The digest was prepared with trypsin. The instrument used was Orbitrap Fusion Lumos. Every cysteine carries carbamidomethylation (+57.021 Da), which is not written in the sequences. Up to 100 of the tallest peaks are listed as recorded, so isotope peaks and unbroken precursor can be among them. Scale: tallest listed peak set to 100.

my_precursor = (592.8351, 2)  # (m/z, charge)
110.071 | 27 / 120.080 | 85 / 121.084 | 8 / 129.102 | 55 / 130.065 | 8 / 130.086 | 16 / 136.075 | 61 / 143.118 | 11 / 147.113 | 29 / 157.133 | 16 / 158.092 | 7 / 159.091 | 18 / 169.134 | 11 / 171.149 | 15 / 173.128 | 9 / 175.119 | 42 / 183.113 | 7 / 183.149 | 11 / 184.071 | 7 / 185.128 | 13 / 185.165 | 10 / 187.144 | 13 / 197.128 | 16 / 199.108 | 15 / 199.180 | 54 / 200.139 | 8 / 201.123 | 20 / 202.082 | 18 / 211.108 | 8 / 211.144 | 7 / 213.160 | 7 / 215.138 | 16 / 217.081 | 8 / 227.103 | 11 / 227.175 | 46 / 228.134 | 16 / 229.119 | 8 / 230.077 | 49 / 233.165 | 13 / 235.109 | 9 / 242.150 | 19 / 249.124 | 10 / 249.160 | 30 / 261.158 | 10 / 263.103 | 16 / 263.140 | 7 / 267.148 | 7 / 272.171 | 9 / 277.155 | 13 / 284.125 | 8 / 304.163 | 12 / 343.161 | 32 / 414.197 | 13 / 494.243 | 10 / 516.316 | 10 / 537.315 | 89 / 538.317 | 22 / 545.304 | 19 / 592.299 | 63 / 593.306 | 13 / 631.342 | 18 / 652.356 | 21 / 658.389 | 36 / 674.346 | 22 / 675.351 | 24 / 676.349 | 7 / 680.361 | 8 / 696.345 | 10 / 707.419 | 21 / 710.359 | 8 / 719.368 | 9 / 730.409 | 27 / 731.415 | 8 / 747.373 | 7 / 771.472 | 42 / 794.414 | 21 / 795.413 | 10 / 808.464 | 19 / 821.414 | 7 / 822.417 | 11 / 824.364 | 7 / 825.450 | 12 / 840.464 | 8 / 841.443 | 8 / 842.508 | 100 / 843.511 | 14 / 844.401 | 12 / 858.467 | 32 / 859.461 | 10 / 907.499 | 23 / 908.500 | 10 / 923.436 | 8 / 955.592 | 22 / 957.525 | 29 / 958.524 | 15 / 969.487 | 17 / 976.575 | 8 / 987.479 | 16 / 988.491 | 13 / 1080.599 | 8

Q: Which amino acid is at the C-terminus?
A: It is arginine (R).

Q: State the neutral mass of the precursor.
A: Applying (m/z − 1.00728) × 2 yields 1183.656 Da.

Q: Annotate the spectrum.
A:
m/z 175.119: y(1) +R
m/z 304.163: y(2) +E
m/z 545.304: y(4) +QL
m/z 658.389: y(5) +L
m/z 771.472: y(6) +L
m/z 842.508: y(7) +A
m/z 955.592: y(8) +I
m/z 230.077: b(2) +ND
m/z 343.161: b(3) +I
m/z 414.197: b(4) +A
m/z 158.092: y(1)-NH3
m/z 202.082: a(2)
m/z 843.511: y(7)+i

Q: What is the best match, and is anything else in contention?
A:
#1 NDIALLQLER (firm, 99%)